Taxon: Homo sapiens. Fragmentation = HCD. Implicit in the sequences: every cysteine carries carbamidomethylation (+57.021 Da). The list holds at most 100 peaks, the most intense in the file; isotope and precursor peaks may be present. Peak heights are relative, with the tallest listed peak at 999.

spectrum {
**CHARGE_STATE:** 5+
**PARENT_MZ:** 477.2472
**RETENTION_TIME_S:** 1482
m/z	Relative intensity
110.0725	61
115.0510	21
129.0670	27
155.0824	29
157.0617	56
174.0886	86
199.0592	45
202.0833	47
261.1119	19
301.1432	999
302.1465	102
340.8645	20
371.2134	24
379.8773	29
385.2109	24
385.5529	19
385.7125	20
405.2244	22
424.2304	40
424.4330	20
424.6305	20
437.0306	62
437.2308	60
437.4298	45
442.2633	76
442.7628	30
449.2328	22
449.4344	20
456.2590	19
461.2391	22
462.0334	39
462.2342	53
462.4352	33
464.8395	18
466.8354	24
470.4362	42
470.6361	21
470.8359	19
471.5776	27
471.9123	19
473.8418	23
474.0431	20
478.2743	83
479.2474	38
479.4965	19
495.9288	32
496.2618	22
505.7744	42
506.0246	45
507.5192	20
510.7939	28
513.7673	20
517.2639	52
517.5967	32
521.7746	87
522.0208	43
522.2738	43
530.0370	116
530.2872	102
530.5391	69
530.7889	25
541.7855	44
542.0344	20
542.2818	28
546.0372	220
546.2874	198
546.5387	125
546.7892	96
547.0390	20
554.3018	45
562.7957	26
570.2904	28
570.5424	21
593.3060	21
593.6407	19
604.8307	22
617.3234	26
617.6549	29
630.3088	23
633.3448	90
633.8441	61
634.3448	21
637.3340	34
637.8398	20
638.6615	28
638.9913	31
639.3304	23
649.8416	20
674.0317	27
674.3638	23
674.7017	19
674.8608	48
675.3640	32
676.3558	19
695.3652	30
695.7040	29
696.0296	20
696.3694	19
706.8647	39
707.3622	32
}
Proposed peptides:
1. NSPGLHVQHM(ox)GTSHGITRPSPR	high
Modified residues: oxidation on M10 | Theoretical neutral mass: 2381.1771 Da | Precursor mass error: +9.4 ppm | Intensity explained: 24% | Bonds covered: 11 of 21 | Species: Homo sapiens | Observed mass: 2381.200 Da
Annotated peaks: y4 at 456.2590 | y8 2+ at 442.2633 | y9 2+ at 510.7939 | y9 3+ at 340.8645 | y11 2+ at 604.8307 | y12 2+ at 633.3448 | y13 2+ at 706.8647 | y13 3+ at 471.5776 | y14 3+ at 517.2639 | y17 3+ at 638.6615 | y18 3+ at 676.3558 | y19 3+ at 695.3652 | y20 5+ at 437.0306 | b2 at 202.0833 | y13-CH4SO 2+ at 674.8608 | a2 at 174.0886 | precursor-NH3 5+ at 473.8418 | imm. H at 110.0725 | y20 5+ M+1 at 437.2308 | y20 5+ M+2 at 437.4298 | y8 2+ M+1 at 442.7628 | y13 3+ M+1 at 471.9123 | precursor-NH3 5+ M+1 at 474.0431 | y14 3+ M+1 at 517.5967 | y12 2+ M+1 at 633.8441 | y12 2+ M+2 at 634.3448 | y17 3+ M+1 at 638.9913 | y17 3+ M+2 at 639.3304 | y13-CH4SO 2+ M+1 at 675.3640 | y19 3+ M+1 at 695.7040 | y13 2+ M+1 at 707.3622